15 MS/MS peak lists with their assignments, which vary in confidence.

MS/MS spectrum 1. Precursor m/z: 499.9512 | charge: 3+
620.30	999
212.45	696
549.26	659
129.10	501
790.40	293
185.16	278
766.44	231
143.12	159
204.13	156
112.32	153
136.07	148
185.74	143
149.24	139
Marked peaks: 129.10 = y1-H2O, 204.13 = y2, 549.26 = y7, 620.30 = y8, 790.40 = y10
Assignment: GKNPVVIGIAGGSGSGK
Reliability: fairly confident
Calculated mass: 1496.8311 Da
Backbone bonds with an ion: 4 of 16
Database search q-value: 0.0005
Protein match: Uridine kinase (udk, O32033)
Precursor neutral mass: 1496.832 Da
Order not shown by the fragments: G1-I7, G8-I9, G11-S15, G16-K17

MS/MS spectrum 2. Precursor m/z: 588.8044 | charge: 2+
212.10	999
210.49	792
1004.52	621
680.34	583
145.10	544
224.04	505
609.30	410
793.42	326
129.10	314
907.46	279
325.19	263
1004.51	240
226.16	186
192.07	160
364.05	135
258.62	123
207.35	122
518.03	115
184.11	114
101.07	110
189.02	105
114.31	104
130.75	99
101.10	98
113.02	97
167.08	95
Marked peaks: 145.10 = a2, 325.19 = PNL internal, 609.30 = y5, 680.34 = y6, 793.42 = y7, 907.46 = y8, 1004.51 = y9
Assignment: TAPNLATFGER
Reliability: confident
Calculated mass: 1175.5935 Da
Backbone bonds with an ion: 5 of 10
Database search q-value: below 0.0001
Protein match: Cytochrome c oxidase subunit 2 (ctaC, P24011)
Precursor neutral mass: 1175.594 Da
Order not shown by the fragments: T1-A2, T7-R11

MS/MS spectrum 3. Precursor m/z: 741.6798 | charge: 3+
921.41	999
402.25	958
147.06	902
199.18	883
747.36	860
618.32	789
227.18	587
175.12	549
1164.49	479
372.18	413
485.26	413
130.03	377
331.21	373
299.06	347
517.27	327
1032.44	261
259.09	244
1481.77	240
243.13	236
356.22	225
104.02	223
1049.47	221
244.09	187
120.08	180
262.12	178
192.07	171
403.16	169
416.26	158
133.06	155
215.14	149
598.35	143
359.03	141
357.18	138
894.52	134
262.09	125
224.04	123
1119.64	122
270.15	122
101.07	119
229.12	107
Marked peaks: 101.07 = imm Q, 175.12 = y1, 199.18 = a2, 215.14 = LE-CO internal, 227.18 = b2, 229.12 = LD internal, 243.13 = LE internal, 244.09 = DQ internal, 259.09 = EE internal, 262.09 = SC[+71.0371] internal, 331.21 = y3, 356.22 = b3, 357.18 = LDQ internal, 372.18 = LEE internal, 402.25 = y4, 403.16 = C[+71.0371]LD internal, 485.26 = b4, 517.27 = y5, 598.35 = b5, 618.32 = y6, 747.36 = y7, 921.41 = y8, 1032.44 = y9-NH3, 1049.47 = y9, 1164.49 = y10
Assignment: ILEELSSC[+71.0371]LDQC[+71.0371]ETDAGVR
Reliability: fairly confident
Protein match: Probable enoyl-CoA hydratase (fadB, P94549)
Precursor neutral mass: 2222.018 Da

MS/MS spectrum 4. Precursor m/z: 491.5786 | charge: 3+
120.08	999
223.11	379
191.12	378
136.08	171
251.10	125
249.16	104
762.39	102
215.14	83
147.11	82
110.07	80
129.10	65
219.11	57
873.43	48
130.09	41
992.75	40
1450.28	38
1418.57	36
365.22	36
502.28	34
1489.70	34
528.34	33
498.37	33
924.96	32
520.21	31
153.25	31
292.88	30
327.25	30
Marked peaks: 110.07 = imm H, 120.08 = imm F, 129.10 = y1-H2O, 130.09 = y1-NH3, 136.08 = imm Y, 147.11 = y1, 191.12 = a2, 219.11 = b2, 223.11 = SY-CO internal, 251.10 = SY internal, 365.22 = y3, 502.28 = y4, 762.39 = y6, 873.43 = y7-H2O
Assignment: AFSYIEPYHFAK
Reliability: fairly confident
Calculated mass: 1471.7136 Da
Backbone bonds with an ion: 5 of 11
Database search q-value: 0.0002
Protein match: Penicillin-binding protein 4 (pbpD, P40750)
Precursor neutral mass: 1471.714 Da
Order not shown by the fragments: A1-F2, S3-E6, P7-Y8, F10-A11

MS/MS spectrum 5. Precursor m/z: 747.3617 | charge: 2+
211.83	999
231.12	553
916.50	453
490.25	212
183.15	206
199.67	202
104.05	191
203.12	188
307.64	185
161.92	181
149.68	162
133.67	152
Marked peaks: 104.05 = imm M, 203.12 = a2, 231.12 = b2, 916.50 = y8
Assignment: MVMTDPIADMLTR
Reliability: tentative
Precursor neutral mass: 1492.709 Da

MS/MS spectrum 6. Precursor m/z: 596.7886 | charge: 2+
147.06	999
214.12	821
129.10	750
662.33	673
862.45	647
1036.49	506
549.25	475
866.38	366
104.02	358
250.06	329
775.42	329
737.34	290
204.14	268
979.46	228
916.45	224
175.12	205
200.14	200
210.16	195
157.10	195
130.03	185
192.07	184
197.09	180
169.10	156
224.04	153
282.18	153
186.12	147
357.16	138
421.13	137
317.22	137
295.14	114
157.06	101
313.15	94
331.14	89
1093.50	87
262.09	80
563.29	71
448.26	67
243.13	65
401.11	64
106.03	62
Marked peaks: 129.10 = y1-H2O, 186.12 = a2, 197.09 = b2-NH3, 204.14 = y2, 214.12 = b2, 317.22 = y3, 421.13 = C[+71.0371]DM internal, 448.26 = y4, 563.29 = y5, 737.34 = y6, 866.38 = y7, 979.46 = y8, 1093.50 = y9
Assignment: VNIEC[+71.0371]DMIGK
Reliability: fairly confident
Protein match: Riboflavin synthase (ribE, P16440)
Precursor neutral mass: 1191.563 Da

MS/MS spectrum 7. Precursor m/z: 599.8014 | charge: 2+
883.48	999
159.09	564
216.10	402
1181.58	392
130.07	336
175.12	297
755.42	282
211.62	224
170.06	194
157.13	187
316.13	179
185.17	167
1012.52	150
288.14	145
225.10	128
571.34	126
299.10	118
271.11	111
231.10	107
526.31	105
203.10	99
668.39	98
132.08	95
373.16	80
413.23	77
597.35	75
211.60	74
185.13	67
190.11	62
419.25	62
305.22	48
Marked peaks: 157.13 = AI-CO internal, 159.09 = imm W, 175.12 = y1, 185.13 = AI internal, 288.14 = a2, 316.13 = b2, 373.16 = b3, 413.23 = y3, 526.31 = y4, 597.35 = y5, 668.39 = y6, 755.42 = y7, 883.48 = y9, 1012.52 = y10
Assignment: WEGASAAITHR
Reliability: confident
Calculated mass: 1197.5891 Da
Backbone bonds with an ion: 9 of 10
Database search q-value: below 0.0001
Protein match: Molybdopterin synthase catalytic subunit (moaE, O31705)
Precursor neutral mass: 1197.588 Da
Order not shown by the fragments: T9-H10

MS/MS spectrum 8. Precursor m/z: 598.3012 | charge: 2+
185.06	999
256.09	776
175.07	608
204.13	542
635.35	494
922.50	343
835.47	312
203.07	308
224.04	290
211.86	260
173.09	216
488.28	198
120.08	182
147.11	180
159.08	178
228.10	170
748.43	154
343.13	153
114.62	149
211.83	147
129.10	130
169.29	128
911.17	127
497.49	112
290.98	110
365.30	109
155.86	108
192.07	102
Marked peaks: 120.08 = imm F, 129.10 = y1-H2O, 147.11 = y1, 159.08 = SA internal, 175.07 = a2, 185.06 = b2-H2O, 203.07 = b2, 204.13 = y2, 256.09 = b3-H2O, 343.13 = b4-H2O, 488.28 = y5, 635.35 = y6, 748.43 = y7, 835.47 = y8, 922.50 = y9
Assignment: DSASSIFNGIGK
Reliability: confident
Calculated mass: 1194.5881 Da
Backbone bonds with an ion: 8 of 11
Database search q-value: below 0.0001
Protein match: Iron-sulfur cluster assembly protein SufD (sufD, O32165)
Precursor neutral mass: 1194.588 Da
Order not shown by the fragments: D1-S2, N8-I10

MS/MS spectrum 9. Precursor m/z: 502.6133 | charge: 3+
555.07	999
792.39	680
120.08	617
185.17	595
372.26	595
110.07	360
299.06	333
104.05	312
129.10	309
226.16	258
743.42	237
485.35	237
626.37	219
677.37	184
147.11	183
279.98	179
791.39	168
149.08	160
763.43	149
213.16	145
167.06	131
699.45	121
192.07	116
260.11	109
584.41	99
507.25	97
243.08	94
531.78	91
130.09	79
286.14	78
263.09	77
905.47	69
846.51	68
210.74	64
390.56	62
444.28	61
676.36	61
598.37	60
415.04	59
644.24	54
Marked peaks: 104.05 = imm M, 110.07 = imm H, 129.10 = y1-H2O, 130.09 = y1-NH3, 147.11 = y1, 444.28 = y4, 531.78 = b10^2, 598.37 = a6, 626.37 = b6, 743.42 = y7, 763.43 = b7
Assignment: RTGTPIHPMAPLSK
Reliability: fairly confident
Calculated mass: 1504.8184 Da
Backbone bonds with an ion: 4 of 13
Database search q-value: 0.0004
Protein match: Gluconokinase (gntK, P12011)
Precursor neutral mass: 1504.818 Da
Order not shown by the fragments: R1-I6, P8-A10, P11-S13

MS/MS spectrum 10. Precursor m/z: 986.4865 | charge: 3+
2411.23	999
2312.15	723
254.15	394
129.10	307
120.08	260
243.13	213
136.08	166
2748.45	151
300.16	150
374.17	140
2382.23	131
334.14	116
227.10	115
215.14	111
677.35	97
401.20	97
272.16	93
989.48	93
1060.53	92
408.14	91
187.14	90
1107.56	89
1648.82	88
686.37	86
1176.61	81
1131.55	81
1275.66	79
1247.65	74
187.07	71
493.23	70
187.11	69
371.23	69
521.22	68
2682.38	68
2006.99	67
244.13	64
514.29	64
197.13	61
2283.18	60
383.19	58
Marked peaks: 120.08 = imm F, 129.10 = y1-H2O, 187.07 = b2, 244.13 = y2-NH3, 334.14 = b3, 1060.53 = y17^2, 1107.56 = b9, 1247.65 = y10, 2006.99 = y16
Assignment: ADFMLM(ox)ILRPTM(ox)EELNQIELEFNK
Reliability: tentative
Other contenders: ADFM(ox)LMILRPTM(ox)EELNQIELEFNK (tentative)
Protein match: Coproheme decarboxylase (chdC, P39645)
Precursor neutral mass: 2956.438 Da

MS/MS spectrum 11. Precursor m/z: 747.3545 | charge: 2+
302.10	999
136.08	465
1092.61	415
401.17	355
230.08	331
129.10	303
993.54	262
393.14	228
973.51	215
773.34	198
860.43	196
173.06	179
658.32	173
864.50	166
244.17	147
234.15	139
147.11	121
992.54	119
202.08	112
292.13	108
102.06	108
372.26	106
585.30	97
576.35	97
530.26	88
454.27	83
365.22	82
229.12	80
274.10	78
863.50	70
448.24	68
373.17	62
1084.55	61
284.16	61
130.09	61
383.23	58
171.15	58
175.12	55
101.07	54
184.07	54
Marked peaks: 101.07 = imm Q, 129.10 = y1-H2O, 130.09 = y1-NH3, 136.08 = imm Y, 147.11 = y1, 202.08 = a2, 230.08 = b2, 234.15 = y2, 393.14 = b3, 448.24 = y4, 585.30 = y5, 860.43 = y7, 973.51 = y8, 1084.55 = y9-NH3
Assignment: NDYQLFQHDVSK
Reliability: confident
Calculated mass: 1492.6947 Da
Backbone bonds with an ion: 8 of 11
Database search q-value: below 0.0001
Protein match: Uncharacterized protein YxjG (yxjG, P42318)
Precursor neutral mass: 1492.694 Da
Order not shown by the fragments: N1-D2, F6-Q7, D9-V10

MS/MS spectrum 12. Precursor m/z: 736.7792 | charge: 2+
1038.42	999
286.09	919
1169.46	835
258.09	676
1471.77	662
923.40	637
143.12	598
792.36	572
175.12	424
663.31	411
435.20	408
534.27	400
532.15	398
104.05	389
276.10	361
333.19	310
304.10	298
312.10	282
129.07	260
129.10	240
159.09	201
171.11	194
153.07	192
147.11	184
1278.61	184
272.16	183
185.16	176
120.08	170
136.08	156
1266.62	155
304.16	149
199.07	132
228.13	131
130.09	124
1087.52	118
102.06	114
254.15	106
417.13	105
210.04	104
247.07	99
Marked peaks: 102.06 = a1, 104.05 = imm M, 175.12 = y1, 247.07 = MD internal, 276.10 = a2, 286.09 = b2-H2O, 304.10 = b2, 304.16 = y2, 417.13 = b3-H2O, 435.20 = y3, 532.15 = b4-H2O, 534.27 = y4, 663.31 = y5, 792.36 = y6, 923.40 = y7, 1038.42 = y8, 1169.46 = y9
Assignment: EC[+71.0371]MDMEEVMER
Reliability: fairly confident
Protein match: Uncharacterized UDP-glucosyltransferase YdhE (ydhE, O05496)
Precursor neutral mass: 1471.544 Da

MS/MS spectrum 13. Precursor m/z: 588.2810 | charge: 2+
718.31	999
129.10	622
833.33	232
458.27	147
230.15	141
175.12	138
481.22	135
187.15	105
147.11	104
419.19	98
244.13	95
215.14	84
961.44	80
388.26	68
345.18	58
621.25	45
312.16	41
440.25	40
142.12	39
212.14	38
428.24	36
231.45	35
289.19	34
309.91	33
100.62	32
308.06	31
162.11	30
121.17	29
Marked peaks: 175.12 = y1, 187.15 = a2, 212.14 = TK-H2O internal, 215.14 = b2, 230.15 = TK internal, 244.13 = KD internal, 345.18 = TKD internal, 419.19 = y3, 440.25 = b4-H2O, 458.27 = b4, 481.22 = y8^2, 621.25 = y5, 718.31 = y6, 833.33 = y7, 961.44 = y8
Assignment: LTKDPSDEDR
Reliability: confident
Calculated mass: 1174.5466 Da
Backbone bonds with an ion: 6 of 9
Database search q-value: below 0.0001
Protein match: Flotillin-like protein FloA (floA, P54466)
Precursor neutral mass: 1174.547 Da
Order not shown by the fragments: L1-T2, S6-D7, E8-D9

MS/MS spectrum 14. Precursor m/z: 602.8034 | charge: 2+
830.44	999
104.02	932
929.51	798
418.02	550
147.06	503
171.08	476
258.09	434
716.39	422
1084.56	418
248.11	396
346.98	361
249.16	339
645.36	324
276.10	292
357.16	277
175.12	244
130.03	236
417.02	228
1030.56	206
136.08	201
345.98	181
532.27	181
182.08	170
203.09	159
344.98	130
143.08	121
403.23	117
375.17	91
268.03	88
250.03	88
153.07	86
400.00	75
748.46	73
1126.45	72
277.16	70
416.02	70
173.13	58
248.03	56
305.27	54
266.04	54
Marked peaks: 147.06 = a1, 175.12 = y1, 248.11 = a2, 258.09 = b2-H2O, 276.10 = b2, 357.16 = b3-H2O, 375.17 = b3, 403.23 = y3, 532.27 = y4, 645.36 = y5, 716.39 = y6, 830.44 = y7, 929.51 = y8, 1030.56 = y9
Assignment: C[+71.0371]TVNALEVER
Reliability: fairly confident
Precursor neutral mass: 1203.592 Da

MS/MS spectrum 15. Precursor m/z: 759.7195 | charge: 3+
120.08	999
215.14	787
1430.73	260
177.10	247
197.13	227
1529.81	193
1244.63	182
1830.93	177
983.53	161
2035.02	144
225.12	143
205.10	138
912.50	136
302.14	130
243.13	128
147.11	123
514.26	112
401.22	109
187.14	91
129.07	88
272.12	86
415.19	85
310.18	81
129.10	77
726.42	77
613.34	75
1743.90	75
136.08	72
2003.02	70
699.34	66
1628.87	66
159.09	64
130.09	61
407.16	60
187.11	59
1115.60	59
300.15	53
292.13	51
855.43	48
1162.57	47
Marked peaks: 120.08 = imm F, 129.10 = y1-H2O, 130.09 = y1-NH3, 136.08 = imm Y, 147.11 = y1, 177.10 = GF-CO internal, 187.11 = VS internal, 205.10 = GF internal, 215.14 = a2, 225.12 = b2-H2O, 243.13 = b2, 292.13 = GFS internal, 300.15 = b3, 302.14 = SDV internal, 310.18 = y2, 407.16 = GFSD internal, 699.34 = y5, 855.43 = y6, 1115.60 = y8, 1162.57 = b11, 1244.63 = y9, 1430.73 = y11, 1529.81 = y12, 1628.87 = y13, 1743.90 = y14, 1830.93 = y15, 2035.02 = y17
Assignment: EIGFSDVVSVELFRPEYYK
Reliability: confident
Calculated mass: 2276.1365 Da
Backbone bonds with an ion: 13 of 18
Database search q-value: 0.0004
Protein match: Inosose isomerase (iolI, P42419)
Precursor neutral mass: 2276.137 Da
Order not shown by the fragments: E1-I2, S9-V10, L12-F13, P15-Y17

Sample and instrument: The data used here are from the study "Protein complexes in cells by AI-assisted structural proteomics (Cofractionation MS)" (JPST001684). Source species: Bacillus subtilis subsp. subtilis str. 168. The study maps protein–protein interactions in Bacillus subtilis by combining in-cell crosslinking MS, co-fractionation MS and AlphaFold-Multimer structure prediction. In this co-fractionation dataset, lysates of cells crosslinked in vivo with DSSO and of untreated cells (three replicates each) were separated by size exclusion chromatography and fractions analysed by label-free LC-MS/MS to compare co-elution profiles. Enzyme used for proteolysis: trypsin. Source instrument: Q Exactive.